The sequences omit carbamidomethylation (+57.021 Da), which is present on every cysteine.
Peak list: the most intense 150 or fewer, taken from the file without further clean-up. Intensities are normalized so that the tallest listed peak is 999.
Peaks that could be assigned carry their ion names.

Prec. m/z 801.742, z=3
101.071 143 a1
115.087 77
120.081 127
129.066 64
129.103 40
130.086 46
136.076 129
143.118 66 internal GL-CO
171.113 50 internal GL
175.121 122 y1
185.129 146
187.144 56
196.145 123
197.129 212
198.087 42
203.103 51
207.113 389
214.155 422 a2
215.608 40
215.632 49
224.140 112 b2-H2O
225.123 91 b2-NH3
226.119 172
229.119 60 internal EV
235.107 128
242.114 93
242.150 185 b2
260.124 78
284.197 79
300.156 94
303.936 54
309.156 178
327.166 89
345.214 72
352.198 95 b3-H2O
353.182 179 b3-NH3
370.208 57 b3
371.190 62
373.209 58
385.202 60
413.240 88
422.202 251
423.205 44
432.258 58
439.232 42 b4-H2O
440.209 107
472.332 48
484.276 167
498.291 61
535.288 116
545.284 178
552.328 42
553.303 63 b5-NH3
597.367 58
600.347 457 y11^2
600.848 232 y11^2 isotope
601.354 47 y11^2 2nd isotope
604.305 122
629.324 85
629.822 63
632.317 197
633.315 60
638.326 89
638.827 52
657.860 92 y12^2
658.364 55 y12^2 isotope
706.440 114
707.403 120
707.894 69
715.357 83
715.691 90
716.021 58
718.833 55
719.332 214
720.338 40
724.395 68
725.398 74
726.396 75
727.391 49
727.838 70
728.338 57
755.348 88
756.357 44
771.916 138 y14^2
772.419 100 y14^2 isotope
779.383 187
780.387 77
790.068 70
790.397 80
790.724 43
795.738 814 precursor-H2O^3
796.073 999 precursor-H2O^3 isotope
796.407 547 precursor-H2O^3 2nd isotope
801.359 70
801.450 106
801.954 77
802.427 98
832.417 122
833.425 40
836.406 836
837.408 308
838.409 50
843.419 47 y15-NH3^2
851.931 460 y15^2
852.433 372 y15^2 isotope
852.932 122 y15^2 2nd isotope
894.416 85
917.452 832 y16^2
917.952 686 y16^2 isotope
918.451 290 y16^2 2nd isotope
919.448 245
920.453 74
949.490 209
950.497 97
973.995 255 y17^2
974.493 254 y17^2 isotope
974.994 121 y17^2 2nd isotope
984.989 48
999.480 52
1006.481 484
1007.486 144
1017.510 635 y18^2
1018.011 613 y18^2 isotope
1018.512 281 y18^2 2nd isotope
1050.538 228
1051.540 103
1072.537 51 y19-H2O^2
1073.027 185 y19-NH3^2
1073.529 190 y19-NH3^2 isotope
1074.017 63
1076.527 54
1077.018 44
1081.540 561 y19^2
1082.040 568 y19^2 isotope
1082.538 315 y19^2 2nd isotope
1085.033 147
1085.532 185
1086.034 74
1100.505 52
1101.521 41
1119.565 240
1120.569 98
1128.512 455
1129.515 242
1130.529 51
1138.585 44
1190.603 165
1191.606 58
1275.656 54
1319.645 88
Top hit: QIQSLMCEVDGLRGTNEALLR - 99%
Theoretical neutral mass: 2402.2046 Da
Explained intensity: 50%
Bonds covered: 9 of 20
From protein: Peripherin (Prph, G3X981)
Protein positions: 354-374
Organism: Mus musculus
Residues whose order the peaks leave open: Q1-I2, E8-V9, G11-L20
Likely also present: LAVEALSSLDGDLSGR, 2+, precursor 801.92. Ions: b2 at 185.129, b3 at 284.197, b4 at 413.240, y4 at 432.258, b5 at 484.276, y6 at 604.305, y7 at 719.332, y8 at 832.417, y9 at 919.448, y10 at 1006.481, y11 at 1119.565, y12 at 1190.603, y13 at 1319.645

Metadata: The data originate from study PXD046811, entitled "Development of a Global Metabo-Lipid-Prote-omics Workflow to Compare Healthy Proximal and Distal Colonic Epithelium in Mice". Organism: Mus musculus. Recorded for this sample: genotype: wild type; health: healthy. Enzyme: trypsin. The measurements used Q Exactive HF-X as the mass spectrometer and HCD for fragmentation.